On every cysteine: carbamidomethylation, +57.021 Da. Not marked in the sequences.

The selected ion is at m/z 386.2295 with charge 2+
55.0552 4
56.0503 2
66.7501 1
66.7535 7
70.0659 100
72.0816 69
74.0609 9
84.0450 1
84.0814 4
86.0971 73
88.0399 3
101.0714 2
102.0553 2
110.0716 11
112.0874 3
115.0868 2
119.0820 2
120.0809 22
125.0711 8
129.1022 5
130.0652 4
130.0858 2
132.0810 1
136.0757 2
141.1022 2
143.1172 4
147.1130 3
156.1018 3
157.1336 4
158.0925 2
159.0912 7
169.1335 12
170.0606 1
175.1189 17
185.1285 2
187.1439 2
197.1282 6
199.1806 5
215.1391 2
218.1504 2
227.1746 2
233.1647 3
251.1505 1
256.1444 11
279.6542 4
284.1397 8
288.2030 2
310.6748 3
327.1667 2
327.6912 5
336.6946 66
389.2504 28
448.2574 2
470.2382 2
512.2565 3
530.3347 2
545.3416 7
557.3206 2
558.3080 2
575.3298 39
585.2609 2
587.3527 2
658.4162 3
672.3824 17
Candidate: VPGLVMR
Probability correct: 0.60
Neutral mass: 770.444 Da
Matched peaks: 175.1189 = y1; 575.3298 = y5; 672.3824 = y6; 336.6946 = y6++; 197.1282 = b2; 158.0925 = y1-NH3; 558.3080 = y5-NH3; 279.6542 = y5-NH3++; 169.1335 = a2; 70.0659 = immonium P; 72.0816 = immonium V; 86.0971 = immonium L/I; 112.0874 = immonium R-NH3

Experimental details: Species of origin: Myxococcus xanthus DK 1622. The sample was digested using trypsin. The peptides were measured on Q Exactive.